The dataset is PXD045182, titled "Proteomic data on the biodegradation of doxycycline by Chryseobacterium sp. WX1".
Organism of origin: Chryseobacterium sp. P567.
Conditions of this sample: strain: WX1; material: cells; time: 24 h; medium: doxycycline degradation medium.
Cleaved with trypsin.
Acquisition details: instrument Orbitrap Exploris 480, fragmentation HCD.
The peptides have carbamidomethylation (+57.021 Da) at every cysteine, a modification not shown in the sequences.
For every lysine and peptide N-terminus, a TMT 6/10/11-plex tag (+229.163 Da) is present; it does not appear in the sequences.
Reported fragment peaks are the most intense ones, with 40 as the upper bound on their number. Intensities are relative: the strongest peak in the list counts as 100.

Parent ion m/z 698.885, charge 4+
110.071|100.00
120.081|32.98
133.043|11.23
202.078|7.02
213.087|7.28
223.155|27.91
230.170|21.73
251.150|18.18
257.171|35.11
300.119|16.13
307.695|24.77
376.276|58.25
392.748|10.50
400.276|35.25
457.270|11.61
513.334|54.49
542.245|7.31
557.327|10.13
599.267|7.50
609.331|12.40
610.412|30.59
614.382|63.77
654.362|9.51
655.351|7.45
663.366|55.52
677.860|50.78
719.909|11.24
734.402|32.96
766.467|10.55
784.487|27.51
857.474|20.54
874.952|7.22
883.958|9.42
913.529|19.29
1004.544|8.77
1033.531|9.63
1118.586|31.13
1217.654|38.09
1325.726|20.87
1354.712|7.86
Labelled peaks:
376.276	y1 +K
513.334	y2 +H
257.171	y2++
614.382	y3 +T
307.695	y3++
784.487	y5 +GI
392.748	y5++
913.529	y6 +E
457.270	y6++
557.327	y8++ +SI
1325.726	y10 +PD
663.366	y10++
719.909	y11++ +I
400.276	b2 +GL
610.412	b4 +PI
857.474	b6 +SC
1004.544	b7 +F
1118.586	b8 +N
1217.654	b9 +V
1354.712	b10 +H
677.860	b10++
734.402	b11++ +I
883.958	b14++ +PDS
1033.531	b17++ +IEG
654.362	y10-H2O++
874.952	b14-H2O++
213.087	internal PD
223.155	internal HI-CO
251.150	internal HI
300.119	internal PDS
542.245	internal PDSIE
599.267	internal PDSIEG
110.071	imm H
120.081	imm F
133.043	imm C(cam)
230.170	whole tag
Possible peptides: {"GLPISCFNVHIPDSIEGITHK": "99%"}
Modifications: only the fixed ones
Theoretical neutral mass: 2791.5097 Da
Matched intensity: 96%
Cleavages seen: 16 of 20
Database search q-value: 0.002